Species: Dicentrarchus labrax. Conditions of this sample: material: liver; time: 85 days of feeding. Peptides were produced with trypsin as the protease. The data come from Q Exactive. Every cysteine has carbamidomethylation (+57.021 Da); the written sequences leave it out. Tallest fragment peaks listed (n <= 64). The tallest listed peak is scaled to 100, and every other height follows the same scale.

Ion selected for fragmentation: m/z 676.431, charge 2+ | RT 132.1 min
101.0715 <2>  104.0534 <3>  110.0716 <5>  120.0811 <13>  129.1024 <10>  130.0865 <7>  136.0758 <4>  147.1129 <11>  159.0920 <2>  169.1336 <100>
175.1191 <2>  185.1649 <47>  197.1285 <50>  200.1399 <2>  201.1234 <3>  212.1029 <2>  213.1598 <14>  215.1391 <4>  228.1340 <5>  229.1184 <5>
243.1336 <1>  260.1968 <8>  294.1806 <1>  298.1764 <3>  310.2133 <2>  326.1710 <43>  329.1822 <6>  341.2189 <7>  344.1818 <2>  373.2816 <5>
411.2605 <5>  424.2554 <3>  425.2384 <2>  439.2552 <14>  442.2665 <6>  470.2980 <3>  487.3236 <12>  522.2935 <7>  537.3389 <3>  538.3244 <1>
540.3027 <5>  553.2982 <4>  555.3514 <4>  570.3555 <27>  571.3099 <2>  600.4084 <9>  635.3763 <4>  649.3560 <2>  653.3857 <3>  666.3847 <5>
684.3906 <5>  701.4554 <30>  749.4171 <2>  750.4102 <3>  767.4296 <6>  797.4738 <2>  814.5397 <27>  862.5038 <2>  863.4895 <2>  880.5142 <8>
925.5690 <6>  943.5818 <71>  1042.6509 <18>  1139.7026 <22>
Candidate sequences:
- IVPVEITINLLK	99%
Modifications: none
Calculated monoisotopic mass: 1350.8486 Da
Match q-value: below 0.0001
Measured neutral mass: 1350.847 Da
Order not fixed by the main ion series: I1-V2
Ion assignments: y1-H2O at 129.1024, y1-NH3 at 130.0865, y1 at 147.1129, internal VP-CO at 169.1336, a2 at 185.1649, internal VP at 197.1285, internal IN-CO at 200.1399, internal VE-CO at 201.1234, b2 at 213.1598, internal IT at 215.1391, internal IN at 228.1340, internal VE at 229.1184, internal EI at 243.1336, y2 at 260.1968, b3 at 310.2133, internal PVE at 326.1710, internal TIN at 329.1822, internal INL at 341.2189, internal EIT at 344.1818, y3 at 373.2816, internal VPVE at 425.2384, internal PVEI at 439.2552, internal ITIN at 442.2665, y4-NH3 at 470.2980, y4 at 487.3236, b5 at 538.3244, internal PVEIT at 540.3027, y10(2+) at 570.3555, y5 at 600.4084, internal PVEITI at 653.3857, y6 at 701.4554, y7 at 814.5397, y8-H2O at 925.5690, y8 at 943.5818, y9 at 1042.6509, y10 at 1139.7026